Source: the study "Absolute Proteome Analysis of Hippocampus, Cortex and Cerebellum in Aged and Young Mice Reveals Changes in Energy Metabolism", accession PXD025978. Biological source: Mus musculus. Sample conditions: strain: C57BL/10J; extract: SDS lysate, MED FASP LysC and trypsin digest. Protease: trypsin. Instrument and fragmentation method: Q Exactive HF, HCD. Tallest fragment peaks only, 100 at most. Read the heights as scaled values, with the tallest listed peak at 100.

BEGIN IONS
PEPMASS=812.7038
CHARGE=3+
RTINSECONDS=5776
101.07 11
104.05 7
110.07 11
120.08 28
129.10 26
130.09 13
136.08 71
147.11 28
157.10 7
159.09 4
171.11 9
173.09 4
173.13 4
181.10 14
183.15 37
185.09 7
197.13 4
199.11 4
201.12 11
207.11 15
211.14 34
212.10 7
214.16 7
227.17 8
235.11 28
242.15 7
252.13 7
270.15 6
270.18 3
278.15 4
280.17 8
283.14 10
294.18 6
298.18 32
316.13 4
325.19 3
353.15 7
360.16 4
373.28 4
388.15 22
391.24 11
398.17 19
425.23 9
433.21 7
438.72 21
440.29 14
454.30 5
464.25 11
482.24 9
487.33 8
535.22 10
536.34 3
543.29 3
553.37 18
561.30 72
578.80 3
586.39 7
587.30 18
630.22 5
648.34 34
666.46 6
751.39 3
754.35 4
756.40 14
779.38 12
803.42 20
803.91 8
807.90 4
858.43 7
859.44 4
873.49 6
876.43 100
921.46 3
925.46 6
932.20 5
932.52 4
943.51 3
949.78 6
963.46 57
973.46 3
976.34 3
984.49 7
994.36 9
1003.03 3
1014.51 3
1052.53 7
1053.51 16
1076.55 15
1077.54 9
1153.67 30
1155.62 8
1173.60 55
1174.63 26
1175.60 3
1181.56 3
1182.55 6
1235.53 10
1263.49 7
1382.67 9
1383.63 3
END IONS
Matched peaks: 104.05: imm(M), 120.08: imm(F), 129.10: y1-H2O, 130.09: y1-NH3, 136.08: imm(Y), 147.11: y1, 157.10: int(SP-CO), 171.11: int(PT-CO), 173.09: int(TA), 173.13: int(LS-CO), 181.10: int(PT-H2O), 183.15: int(PL-CO), 185.09: int(SP), 199.11: int(PT), 201.12: int(LS), 207.11: a2, 211.14: int(PL), 235.11: b2, 252.13: int(PPG), 270.15: int(PTA), 280.17: int(PLS-H2O), 298.18: int(PLS), 316.13: int(SPM), 398.17: b3, 438.72: y8^2, 464.25: y4, 482.24: y9^2, 561.30: y5, 587.30: y11^2, 648.34: y6, 779.38: y7, 876.43: y8, 963.46: y9, 976.34: b9-H2O, 994.36: b9, 1076.55: y10, 1173.60: y11, 1263.49: b12
Leading candidate: YAYFN[+0.9840]GCSSPTAPLSPMSPPGYK
Confidence: 90%
Mods: deamidation on N5 | Explained intensity: 64% | Cleavages seen: 12 of 22 | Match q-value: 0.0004 | Species: Mus musculus | Precursor neutral mass: 2435.090 Da | Residues whose order the peaks leave open: Y1-A2, F4-S9, P10-A12, P20-Y22